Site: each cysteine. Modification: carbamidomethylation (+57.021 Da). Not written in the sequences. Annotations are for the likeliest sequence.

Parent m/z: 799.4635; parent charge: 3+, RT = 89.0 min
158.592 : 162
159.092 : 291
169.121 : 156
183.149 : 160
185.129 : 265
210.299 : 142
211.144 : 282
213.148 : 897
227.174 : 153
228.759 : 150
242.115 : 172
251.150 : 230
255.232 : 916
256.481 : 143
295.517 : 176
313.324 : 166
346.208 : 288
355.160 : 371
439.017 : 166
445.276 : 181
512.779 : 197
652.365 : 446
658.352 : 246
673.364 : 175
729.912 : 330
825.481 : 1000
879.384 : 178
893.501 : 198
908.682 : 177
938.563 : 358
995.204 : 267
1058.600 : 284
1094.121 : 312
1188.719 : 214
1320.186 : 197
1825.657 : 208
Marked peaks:
346.208,y3 +AQK
445.276,y4 +V
825.481,y8
938.563,y9 +L
1188.719,y11 +IH
211.144,b2 +LP
652.365,b7
893.501,b9 +LQ
729.912,b14++
1058.600,y10-NH3
183.149,a2
355.160,PAGE internal
Suggested sequence: LPAGEALLQMIAIHLPSPVVAQK (90%)
PTMs: none
Calculated monoisotopic mass: 2395.3661 Da
Protein: Eukaryotic translation elongation factor 2 (eEF2, P13060)
Peptide ends: one end was not made by the enzyme

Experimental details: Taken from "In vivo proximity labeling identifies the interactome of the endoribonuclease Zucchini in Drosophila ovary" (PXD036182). Species of origin: Drosophila melanogaster. The sample: material: ovary; extract: streptavidin-enriched biotinylated peptides. Cleavage enzyme: trypsin. Fragmentation: HCD; instrument: Orbitrap Eclipse.